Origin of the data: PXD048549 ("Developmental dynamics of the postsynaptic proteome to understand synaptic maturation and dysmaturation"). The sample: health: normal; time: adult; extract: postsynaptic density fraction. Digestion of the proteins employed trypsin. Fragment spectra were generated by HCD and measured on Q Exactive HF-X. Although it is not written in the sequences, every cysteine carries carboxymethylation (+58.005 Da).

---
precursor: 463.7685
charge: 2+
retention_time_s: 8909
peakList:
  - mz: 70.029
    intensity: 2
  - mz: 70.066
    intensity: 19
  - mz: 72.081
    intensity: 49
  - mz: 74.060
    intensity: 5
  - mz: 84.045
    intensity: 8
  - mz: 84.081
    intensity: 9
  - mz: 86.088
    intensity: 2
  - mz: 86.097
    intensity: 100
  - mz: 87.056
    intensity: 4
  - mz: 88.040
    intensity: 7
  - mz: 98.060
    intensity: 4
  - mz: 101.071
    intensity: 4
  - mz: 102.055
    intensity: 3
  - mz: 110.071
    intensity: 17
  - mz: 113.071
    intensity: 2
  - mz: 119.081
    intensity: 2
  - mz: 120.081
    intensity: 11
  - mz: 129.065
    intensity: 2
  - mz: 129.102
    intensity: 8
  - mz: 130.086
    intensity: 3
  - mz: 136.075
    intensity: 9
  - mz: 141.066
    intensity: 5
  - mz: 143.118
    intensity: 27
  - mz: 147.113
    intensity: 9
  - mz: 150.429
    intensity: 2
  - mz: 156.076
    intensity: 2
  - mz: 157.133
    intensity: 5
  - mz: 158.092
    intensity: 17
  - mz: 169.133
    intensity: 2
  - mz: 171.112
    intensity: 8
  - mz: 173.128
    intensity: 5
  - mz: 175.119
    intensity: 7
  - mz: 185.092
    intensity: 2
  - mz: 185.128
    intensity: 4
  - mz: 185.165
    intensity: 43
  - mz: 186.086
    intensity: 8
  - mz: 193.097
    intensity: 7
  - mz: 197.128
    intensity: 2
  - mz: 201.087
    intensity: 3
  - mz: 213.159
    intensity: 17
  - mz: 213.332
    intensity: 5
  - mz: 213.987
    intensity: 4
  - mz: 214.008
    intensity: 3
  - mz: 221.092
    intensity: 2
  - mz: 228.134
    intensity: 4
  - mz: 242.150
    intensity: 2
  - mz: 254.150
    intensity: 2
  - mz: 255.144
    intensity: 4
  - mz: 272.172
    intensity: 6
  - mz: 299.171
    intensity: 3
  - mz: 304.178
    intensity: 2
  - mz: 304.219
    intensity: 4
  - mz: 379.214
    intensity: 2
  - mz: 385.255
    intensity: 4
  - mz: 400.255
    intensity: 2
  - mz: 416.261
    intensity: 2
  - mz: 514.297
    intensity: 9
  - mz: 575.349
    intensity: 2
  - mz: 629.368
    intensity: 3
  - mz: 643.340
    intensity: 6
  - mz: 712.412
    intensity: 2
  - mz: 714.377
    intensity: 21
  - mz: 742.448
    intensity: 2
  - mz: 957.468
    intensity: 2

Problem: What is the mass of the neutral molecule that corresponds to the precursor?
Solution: 925.522 Da, found by subtracting 1.00728 from the m/z and multiplying the difference by 2.

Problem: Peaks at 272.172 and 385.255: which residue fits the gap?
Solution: Gap 113.083: leucine or isoleucine (L/I), residue mass 113.084.

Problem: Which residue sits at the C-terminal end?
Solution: Arginine, R.

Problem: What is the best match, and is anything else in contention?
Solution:
#1 VLAEELPR (99%)

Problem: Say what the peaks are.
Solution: 175.119 = y1, 272.172 = y2, 385.255 = y3, 514.297 = y4, 643.340 = y5, 714.377 = y6, 213.159 = b2, 158.092 = y1-NH3, 255.144 = y2-NH3, 185.165 = a2, 157.133 = internal-LA-CO, 185.128 = internal-LA, 201.087 = internal-AE, 70.066 = P immonium, 72.081 = V immonium, 84.045 = E-H2O immonium, 86.097 = L/I immonium, 102.055 = E immonium

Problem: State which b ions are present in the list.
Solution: b2.